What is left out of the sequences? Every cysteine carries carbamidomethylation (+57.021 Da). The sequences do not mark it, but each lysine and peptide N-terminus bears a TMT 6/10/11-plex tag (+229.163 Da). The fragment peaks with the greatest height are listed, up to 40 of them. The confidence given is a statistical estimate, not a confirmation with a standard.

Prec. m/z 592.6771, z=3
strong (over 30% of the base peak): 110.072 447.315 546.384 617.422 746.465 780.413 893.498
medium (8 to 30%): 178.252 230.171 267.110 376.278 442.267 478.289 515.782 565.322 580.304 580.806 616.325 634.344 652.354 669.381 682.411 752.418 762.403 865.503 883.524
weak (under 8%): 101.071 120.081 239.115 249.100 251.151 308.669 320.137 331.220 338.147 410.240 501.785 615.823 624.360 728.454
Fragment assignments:
y_1	376.278
y_2	447.315
y_3	546.384
y_4	617.422
y_5	746.465
y_6	883.524
y_6++	442.267
b_1	331.220
b_2	478.289
b_3	565.322
b_4	652.354
b_5	780.413
b_6	893.498
b_7++	515.782
b_8++	580.304
b_9++	615.823
b_4-H2O	634.344
b_5-H2O	762.403
a_4	624.360
a_5	752.418
a_6	865.503
internal HQ(deam)-CO	239.115
internal LH	251.151
internal HQ(deam)	267.110
internal HQ(deam)A	338.147
immonium Q	101.071
immonium H	110.072
immonium F	120.081
whole tag	230.171
b_8++ isotope	580.806
Best hit: TFSSQLHQ(deam)AVAK (confidence 99%)
Mods: deamidation on Q8
Monoisotopic mass: 1774.9983 Da
Precursor mass error: +6.3 ppm
Source protein: Hydantoinase/oxoprolinase (Dhaf_2734, B8FWE8)
Organism: Desulfitobacterium hafniense
Observed mass: 1775.009 Da
Order not fixed by the main ion series: none

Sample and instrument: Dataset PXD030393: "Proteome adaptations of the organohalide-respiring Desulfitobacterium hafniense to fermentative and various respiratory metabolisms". The analysed material came from Desulfitobacterium hafniense DCB-2. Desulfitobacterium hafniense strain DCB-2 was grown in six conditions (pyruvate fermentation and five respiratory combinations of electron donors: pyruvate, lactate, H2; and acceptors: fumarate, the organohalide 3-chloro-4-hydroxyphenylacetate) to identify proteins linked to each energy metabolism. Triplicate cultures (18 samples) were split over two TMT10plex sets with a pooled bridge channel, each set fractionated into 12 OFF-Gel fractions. Conditions of this sample: strain: DCB-2; material: cells; extract: OFF-Gel peptide fraction; fraction: 09. Digested with trypsin. Note that the data were acquired on Orbitrap Fusion Lumos with HCD fragmentation.